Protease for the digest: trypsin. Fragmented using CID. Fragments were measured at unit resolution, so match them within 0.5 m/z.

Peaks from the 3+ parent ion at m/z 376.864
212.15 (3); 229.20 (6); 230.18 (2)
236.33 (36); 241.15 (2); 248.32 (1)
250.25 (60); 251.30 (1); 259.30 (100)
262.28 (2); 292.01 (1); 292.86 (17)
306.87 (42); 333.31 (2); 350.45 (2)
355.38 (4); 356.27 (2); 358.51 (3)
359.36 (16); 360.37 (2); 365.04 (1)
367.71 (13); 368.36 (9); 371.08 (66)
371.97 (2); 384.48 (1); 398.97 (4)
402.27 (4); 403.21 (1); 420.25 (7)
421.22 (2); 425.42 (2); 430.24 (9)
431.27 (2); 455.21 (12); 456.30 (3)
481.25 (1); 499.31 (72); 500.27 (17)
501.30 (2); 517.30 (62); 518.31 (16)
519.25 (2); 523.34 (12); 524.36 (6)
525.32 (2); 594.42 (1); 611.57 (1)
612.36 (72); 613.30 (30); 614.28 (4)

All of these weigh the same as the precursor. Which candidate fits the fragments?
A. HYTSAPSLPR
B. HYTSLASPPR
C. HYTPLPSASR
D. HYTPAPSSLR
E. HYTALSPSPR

Which one? C, HYTPLPSASR. Totals of matched b and y ions: 2 for A, 2 for B, 12 for C, 4 for D and 3 for E.

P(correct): 98%
What each peak is: 333.31 [y3] | 420.25 [y4] | 517.30 [y5] | 259.30 [y5²⁺] | 499.31 [b4] | 612.36 [b5] | 306.87 [b5²⁺] | 398.97 [b7²⁺] | 371.08 [p-H2O³⁺] | 421.22 [y4 isotope] | 500.27 [b4 isotope] | 518.31 [y5 isotope] | 613.30 [b5 isotope]